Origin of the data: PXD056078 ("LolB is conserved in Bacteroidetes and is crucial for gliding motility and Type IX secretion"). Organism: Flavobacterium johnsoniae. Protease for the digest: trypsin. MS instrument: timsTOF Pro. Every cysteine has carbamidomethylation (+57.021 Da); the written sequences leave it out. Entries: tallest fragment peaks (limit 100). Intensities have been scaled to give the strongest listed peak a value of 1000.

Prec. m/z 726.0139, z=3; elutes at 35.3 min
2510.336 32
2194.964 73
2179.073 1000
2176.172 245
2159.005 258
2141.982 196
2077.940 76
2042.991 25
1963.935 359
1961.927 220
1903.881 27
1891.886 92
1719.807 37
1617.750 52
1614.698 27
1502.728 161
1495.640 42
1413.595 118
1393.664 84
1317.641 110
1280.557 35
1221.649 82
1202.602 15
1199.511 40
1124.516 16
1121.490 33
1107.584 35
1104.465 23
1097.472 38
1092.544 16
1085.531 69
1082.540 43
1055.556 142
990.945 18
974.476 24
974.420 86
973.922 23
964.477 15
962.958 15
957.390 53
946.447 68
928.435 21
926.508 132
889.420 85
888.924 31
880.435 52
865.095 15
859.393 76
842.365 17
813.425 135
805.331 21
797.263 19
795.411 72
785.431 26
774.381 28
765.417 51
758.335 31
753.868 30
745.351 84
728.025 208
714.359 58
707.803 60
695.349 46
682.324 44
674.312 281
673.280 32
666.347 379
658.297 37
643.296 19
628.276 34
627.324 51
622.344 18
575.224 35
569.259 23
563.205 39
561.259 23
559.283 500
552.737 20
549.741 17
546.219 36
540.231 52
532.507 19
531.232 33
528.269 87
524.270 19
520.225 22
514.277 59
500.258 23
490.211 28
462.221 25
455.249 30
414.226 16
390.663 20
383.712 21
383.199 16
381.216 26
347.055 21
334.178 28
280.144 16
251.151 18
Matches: {"IYHNVSVLEFDNADPGETR": 0.99}
Precursor error: -1.6 ppm | Bond coverage: 10 of 18 | Species: Flavobacterium johnsoniae | Observed mass: 2175.020 Da | Stretches of unproven order: I1-V5, P15-R19
Peak annotations: 559.283 is y(5); 280.144 is y(5)++; 674.312 is y(6); 745.351 is y(7); 859.393 is y(8); 974.420 is y(9); 1121.490 is y(10); 627.324 is b(5); 714.359 is b(6); 813.425 is b(7); 926.508 is b(8); 1055.556 is b(9); 1202.602 is b(10); 1317.641 is b(11); 1502.728 is b(13); 1617.750 is b(14); 842.365 is y(8)-NH3; 957.390 is y(9)-NH3; 1104.465 is y(10)-NH3; 552.737 is y(10)-NH3++; 795.411 is b(7)-H2O; 455.249 is b(8)-NH3++; 785.431 is a(7)